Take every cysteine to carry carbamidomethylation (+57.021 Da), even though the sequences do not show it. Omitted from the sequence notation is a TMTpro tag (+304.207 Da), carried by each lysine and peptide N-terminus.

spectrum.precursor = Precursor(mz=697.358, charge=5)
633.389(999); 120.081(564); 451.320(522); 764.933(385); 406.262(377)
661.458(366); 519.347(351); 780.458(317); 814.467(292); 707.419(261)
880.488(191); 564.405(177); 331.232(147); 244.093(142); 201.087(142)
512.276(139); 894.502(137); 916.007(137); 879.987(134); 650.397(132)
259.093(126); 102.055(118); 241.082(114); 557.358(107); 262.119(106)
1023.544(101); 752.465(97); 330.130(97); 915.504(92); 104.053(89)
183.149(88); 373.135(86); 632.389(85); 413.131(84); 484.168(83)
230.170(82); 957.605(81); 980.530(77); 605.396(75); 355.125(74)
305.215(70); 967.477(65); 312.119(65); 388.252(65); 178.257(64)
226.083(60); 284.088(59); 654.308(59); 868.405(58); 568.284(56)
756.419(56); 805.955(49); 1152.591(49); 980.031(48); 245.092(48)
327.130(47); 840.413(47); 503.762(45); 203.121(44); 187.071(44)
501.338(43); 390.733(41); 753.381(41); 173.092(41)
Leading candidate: TLNFNEEGDAEEAMVDNWRPAQPLK [very high, 99%]
Modified residues: only the fixed ones
Molecular formula: C140[13C]14H238N36[15N]4O49S
Bonds covered: 19 of 24
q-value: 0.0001
From protein: Carbonic anhydrase 2 (Ca2, P00920)
Position in protein: 227-251
Order not shown by the fragments: G8-E11, P20-Q22
Peak labels:
102.055,imm. E
104.053,imm. M
120.081,imm. F
173.092,AE-CO internal
187.071,EG internal
201.087,AE internal
226.083,NE-H2O internal
241.082,EE-H2O internal
244.093,NE internal
259.093,EE internal
262.119,NF internal
305.215,cleaved tag
312.119,AEE-H2O internal
330.130,AEE internal
331.232,y3++
355.125,NEE-H2O internal
373.135,NEE internal
406.262,b1
451.320,y1
501.338,b2-H2O
519.347,b2
557.358,y7++
564.405,y2
605.396,a3
633.389,b3
650.397,y8++
661.458,y3
707.419,y9++
752.465,a4
756.419,y10-NH3++
764.933,y10++
780.458,b4
805.955,y11-NH3++
814.467,y11++
879.987,y12++
880.488,y12++ 13C
894.502,b5
915.504,y13++
916.007,y13++ 13C
957.605,y6
980.031,y14++
980.530,y14++ 13C
1023.544,b6
1152.591,b7

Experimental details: Taxon: Mus musculus. Recorded for this sample: material: heart. For digestion, trypsin was used. For these measurements the instrument was Orbitrap Fusion Lumos and fragmentation was done by HCD.